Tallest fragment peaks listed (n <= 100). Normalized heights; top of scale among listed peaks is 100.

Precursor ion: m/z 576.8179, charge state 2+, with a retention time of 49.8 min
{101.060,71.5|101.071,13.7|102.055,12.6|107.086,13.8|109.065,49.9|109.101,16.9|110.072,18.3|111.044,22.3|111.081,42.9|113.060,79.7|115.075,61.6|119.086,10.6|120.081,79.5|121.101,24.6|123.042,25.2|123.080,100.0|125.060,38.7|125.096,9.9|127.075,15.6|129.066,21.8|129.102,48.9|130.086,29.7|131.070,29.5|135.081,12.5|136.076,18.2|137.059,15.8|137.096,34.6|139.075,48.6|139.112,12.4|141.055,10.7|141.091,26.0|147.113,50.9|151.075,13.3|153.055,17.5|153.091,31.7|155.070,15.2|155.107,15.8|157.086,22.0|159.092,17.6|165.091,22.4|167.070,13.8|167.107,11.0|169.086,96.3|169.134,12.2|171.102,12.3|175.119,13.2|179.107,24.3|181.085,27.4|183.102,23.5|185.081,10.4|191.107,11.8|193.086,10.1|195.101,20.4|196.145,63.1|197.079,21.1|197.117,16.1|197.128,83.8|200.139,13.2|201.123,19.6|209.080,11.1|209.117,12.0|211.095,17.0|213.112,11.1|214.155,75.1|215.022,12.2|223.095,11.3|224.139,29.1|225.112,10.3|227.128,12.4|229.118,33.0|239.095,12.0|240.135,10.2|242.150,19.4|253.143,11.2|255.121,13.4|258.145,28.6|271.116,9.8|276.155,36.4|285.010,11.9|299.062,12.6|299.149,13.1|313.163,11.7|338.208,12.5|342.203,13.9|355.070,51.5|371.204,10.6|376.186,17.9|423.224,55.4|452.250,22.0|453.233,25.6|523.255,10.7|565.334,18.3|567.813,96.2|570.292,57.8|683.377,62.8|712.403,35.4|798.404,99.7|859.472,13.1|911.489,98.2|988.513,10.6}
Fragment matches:
y1	147.113
y2	276.155
y3	423.224
y4	570.292
y5	683.377
y6	798.404
y7	911.489
b2	242.150
y1-H2O	129.102
y1-NH3	130.086
y2-H2O	258.145
b2-H2O	224.139
b3-NH3	338.208
b4-H2O	452.250
b4-NH3	453.233
b5-H2O	565.334
b6-H2O	712.403
b7-H2O	859.472
b8-H2O	988.513
a1	101.071
a2	214.155
parent-H2O 2+	567.813
internal ILD	342.203
internal DLF	376.186
internal DLFF	523.255
immonium E	102.055
immonium F	120.081
Suggested sequence: QILDLFFEK (confident)
Chemical formula: C56H85N11O15; Calculated monoisotopic mass: 1151.6227 Da; Error: -1.2 ppm; Bond coverage: 7 of 8; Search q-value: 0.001

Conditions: The proteins were cleaved with trypsin. Recorded with HCD fragmentation (instrument: Orbitrap Exploris 480).